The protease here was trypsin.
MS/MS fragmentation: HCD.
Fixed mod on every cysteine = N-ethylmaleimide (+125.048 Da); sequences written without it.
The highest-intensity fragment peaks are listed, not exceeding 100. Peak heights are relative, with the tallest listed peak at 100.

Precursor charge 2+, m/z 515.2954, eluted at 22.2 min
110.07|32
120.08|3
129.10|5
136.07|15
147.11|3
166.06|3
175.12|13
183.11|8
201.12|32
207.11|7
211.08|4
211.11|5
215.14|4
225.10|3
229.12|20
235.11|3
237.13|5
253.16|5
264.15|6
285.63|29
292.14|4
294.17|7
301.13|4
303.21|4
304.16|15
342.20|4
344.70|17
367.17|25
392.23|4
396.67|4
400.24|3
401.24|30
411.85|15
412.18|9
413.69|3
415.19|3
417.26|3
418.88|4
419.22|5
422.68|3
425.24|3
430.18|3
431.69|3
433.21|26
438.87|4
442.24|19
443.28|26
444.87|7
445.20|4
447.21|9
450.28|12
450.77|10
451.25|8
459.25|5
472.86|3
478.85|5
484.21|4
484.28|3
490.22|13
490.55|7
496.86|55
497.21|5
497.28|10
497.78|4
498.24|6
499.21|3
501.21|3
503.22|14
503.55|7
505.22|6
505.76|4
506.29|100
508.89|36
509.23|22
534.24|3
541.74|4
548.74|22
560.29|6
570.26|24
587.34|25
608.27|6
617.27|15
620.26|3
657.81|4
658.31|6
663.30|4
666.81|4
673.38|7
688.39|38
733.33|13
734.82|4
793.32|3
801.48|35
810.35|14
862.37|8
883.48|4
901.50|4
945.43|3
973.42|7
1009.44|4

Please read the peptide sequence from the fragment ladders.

The precursor ion (m/z 515.2954, charge 2+) has a neutral mass of 1028.576 Da.

y ladder, starting at 19.018 for water plus a proton, read from the C-terminus:
y1 147.11: +128.09 = K
y2 303.21: +156.10 = R
y3 450.28: +147.07 = F
y4 587.34: +137.06 = H
y5 688.39: +101.05 = T
y6 801.48: +113.09 = L/I
The whole peptide (MH+) lies 228.10 above the last y ion, matching a gap, perhaps D + L/I, or E + V, or M + P, or N + N

Take a proton (1.007) as the start and read the b series from the N-terminus:
b2 229.12: +228.11 = a gap, perhaps D + L/I, or E + V, or M + P
b3 342.20: +113.08 = L/I
b ion 883.48: +541.28 = unidentified residues
What remains between the final b ion and the whole peptide (MH+, less water)? 128.09 = K

What the steps support is (228.11 Da)LTHFRK; they leave the rest open. L stands for leucine or isoleucine, which have the same mass.

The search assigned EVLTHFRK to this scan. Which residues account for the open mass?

The gap of 228.11 is EV, calculated 228.111.
The peptide's calculated mass is 1028.577 Da.

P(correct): 99%
Identified fragments: 110.07 (immonium H); 120.08 (immonium F); 129.10 (y1-H2O); 147.11 (y1); 201.12 (a2); 211.11 (b2-H2O); 229.12 (b2); 294.17 (y4++); 303.21 (y2); 342.20 (b3); 344.70 (y5++); 392.23 (y6-H2O++); 401.24 (y6++); 425.24 (b4-H2O); 442.24 (b7++); 450.28 (y3); 450.77 (y7++); 506.29 (parent-H2O++); 587.34 (y4); 688.39 (y5); 801.48 (y6); 883.48 (b7)